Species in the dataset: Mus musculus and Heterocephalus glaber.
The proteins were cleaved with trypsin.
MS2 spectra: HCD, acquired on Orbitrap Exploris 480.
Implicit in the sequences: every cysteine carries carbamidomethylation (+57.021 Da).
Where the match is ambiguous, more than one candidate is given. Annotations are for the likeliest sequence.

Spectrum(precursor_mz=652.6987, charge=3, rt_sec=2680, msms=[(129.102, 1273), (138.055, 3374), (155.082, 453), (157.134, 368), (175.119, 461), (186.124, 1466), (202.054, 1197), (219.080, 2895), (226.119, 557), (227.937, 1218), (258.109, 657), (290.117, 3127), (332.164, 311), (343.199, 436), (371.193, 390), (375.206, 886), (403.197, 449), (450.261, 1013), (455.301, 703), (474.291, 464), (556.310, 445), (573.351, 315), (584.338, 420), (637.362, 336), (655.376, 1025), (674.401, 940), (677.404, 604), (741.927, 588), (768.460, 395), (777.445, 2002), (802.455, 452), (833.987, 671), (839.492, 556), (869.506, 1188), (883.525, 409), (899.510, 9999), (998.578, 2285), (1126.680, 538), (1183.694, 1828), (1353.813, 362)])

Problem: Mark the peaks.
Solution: b2-CH4SO+ (155.082), y1+ (175.119), internal-GK (186.124), b2+ (219.080), b3-CH4SO+ (226.119), internal-AEG (258.109), b3+ (290.117), internal-M[+15.9949]AI (332.164), internal-IAEG (371.193), a4+ (375.206), b4+ (403.197), y7++ (450.261), y4+ (573.351), y5+ (674.401), y12++ (677.404), y13++ (741.927), y14++ (777.445), y6+ (802.455), y15++ (833.987), y16++ (869.506), y7+ (899.510), y8+ (998.578), y9+ (1126.680), y10+ (1183.694), y12+ (1353.813)

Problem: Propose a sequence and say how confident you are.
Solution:
1) AM[+15.9949]AIAEGLGKVPQTVLWR | 99%

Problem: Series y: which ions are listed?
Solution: y1, y4, y5, y6, y7, y8, y9, y10, y12, y13, y14, y15 and y16.

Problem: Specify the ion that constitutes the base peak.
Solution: Assignment for m/z 899.510: y7+, i.e. the last 7 residues (PQTVLWR), charge 1+.

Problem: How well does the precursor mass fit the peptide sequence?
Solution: Taking 652.6960 as the calculated m/z, the error equals +4.1 ppm.

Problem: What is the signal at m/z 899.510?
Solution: m/z 899.510 is due to y7+, that is, the last 7 residues (PQTVLWR), charge 1+.